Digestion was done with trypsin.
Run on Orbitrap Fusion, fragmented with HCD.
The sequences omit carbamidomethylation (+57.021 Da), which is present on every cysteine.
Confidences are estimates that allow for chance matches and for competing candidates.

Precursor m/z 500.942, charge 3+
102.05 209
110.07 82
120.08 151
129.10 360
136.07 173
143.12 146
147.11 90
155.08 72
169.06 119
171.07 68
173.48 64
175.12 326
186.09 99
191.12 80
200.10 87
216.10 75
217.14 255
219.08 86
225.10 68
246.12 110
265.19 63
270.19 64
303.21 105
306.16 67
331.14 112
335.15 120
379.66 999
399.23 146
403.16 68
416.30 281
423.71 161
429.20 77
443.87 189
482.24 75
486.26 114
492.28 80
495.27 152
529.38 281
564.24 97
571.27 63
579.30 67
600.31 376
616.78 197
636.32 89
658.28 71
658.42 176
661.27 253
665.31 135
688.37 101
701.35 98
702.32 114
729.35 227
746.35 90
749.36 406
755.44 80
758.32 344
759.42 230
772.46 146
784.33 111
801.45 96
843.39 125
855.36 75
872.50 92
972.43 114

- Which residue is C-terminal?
  Residue: arginine (R).

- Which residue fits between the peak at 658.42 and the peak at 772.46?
  The residue matching the gap of 114.04 is asparagine (N), residue mass 114.04.

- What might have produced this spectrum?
  RLESNENELLKR
Chance of being right: 99%

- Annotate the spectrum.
  b5 at 600.31, y1 at 175.12, y3 at 416.30, y4 at 529.38, b6 at 729.35, immonium E at 102.05, y5 at 658.42, parent-NH3+++ at 495.27, b3 at 399.23, y6 at 772.46, b7 at 843.39, b8 at 972.43, b4 at 486.26, y2 at 303.21, a6 at 701.35, y6-NH3 at 755.44, b3-H2O++ at 191.12, b2 at 270.19, y4++ at 265.19

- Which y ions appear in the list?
  y1, y2, y3, y4, y5 and y6.

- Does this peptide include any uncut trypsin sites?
  Missed sites: 2, after R1 and K11.

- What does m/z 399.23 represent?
  The identity of the m/z 399.23 peak is b3: the first 3 residues (RLE), charge 1+.